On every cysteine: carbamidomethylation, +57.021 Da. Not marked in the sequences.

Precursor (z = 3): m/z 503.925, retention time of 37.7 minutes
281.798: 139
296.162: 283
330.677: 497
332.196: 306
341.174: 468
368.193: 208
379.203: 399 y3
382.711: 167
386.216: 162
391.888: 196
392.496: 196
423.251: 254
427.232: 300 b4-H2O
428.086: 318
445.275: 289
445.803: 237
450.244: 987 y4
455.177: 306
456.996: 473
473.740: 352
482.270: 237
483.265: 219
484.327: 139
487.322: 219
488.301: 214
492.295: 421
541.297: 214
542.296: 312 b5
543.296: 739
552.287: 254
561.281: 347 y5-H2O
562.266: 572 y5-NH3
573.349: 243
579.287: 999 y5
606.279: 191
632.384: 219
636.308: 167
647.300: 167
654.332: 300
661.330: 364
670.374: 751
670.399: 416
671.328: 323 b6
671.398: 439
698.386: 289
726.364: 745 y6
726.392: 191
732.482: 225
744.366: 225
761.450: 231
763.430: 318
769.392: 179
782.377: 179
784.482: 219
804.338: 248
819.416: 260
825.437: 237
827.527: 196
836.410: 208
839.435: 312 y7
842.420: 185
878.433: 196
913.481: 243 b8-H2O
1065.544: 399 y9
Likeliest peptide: SQKTPELFEAFGR
Probability correct: 99%
Also possible: none
Mods: none; Chemical formula: C68H104N18O21; Theoretical neutral mass: 1508.7623 Da; Share of listed intensity explained: 29%; Protein: Glutamate dehydrogenase/leucine dehydrogenase (CCNA_02164, A0A0H3CBC2); Precursor neutral mass: 1508.753 Da; Order taken from the database: S1-T4, F11-R13

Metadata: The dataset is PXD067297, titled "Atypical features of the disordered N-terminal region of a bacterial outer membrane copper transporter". This one is from Caulobacter vibrioides NA1000. Proteolytic enzyme: trypsin. Acquired on timsTOF Pro.